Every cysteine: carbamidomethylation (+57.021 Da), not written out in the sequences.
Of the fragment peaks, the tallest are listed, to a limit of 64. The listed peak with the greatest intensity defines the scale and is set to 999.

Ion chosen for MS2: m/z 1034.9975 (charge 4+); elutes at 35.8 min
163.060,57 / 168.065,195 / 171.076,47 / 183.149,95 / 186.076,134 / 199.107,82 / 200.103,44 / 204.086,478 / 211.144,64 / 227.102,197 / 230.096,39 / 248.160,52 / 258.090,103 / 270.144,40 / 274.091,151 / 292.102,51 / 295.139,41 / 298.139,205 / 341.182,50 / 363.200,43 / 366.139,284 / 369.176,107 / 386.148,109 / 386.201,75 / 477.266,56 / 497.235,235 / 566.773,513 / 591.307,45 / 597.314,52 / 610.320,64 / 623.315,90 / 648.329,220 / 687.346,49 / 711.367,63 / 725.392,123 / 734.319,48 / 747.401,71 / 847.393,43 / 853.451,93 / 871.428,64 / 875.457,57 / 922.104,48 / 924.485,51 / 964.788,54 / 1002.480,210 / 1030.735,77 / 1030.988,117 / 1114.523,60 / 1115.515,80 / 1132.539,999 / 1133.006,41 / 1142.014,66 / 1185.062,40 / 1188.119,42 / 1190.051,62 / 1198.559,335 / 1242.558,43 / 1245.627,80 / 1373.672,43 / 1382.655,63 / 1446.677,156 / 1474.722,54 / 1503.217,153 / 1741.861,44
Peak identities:
- y2 +TK, 248.160
- y4 +TQ, 477.266
- y5 +N, 591.307
- y6 +G, 648.329
- y7 +V, 747.401
- y8 +Q, 875.457
- y10 +PC, 1132.539
- y10 2+, 566.773
- y11 +L, 1245.627
- y11 2+, 623.315
- y12 +Q, 1373.672
- y12 2+, 687.346
- y16, 1741.861
- y16 2+, 871.428
- b2 +LP, 211.144
- b8, 847.393
- b21 2+, 1142.014
- b22 2+ +I, 1198.559
- b26 2+, 1382.655
- b27 2+ +Q, 1446.677
- b28 2+ +L, 1503.217
- y10-H2O, 1114.523
- y10-NH3, 1115.515
- b21-H2O 2+, 1133.006
- b22-NH3 2+, 1190.051
- a2, 183.149
- precursor-NH3 4+, 1030.735
- internal PE-CO, 199.107
- internal AQ, 200.103
- internal PE, 227.102
- internal PC-CO, 230.096
- internal PC, 258.090
- internal PEA, 298.139
- internal PEAA, 369.176
- internal PCQ, 386.148
- internal PEAAQ, 497.235
- internal PEAAQL, 610.320
- precursor-NH3 4+ isotope, 1030.988
Putative IDs: {"LPPEGDTHLFETNQMTQQGTGIPEAAQLPCQVGNTQTK": "strong"}
Mods: only the fixed ones | Formula: C175H278N50O62S2 | Calculated mass: 4135.9579 Da | Backbone bonds with an ion: 13 of 37 | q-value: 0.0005 | Precursor neutral mass: 4135.961 Da | Residues whose order the peaks leave open: L1-P2, P3-H8, L9-G21, P23-A26, P29-C30, T35-Q36, T37-K38

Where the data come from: The proteins underwent trypsin digestion. Fragmentation | HCD.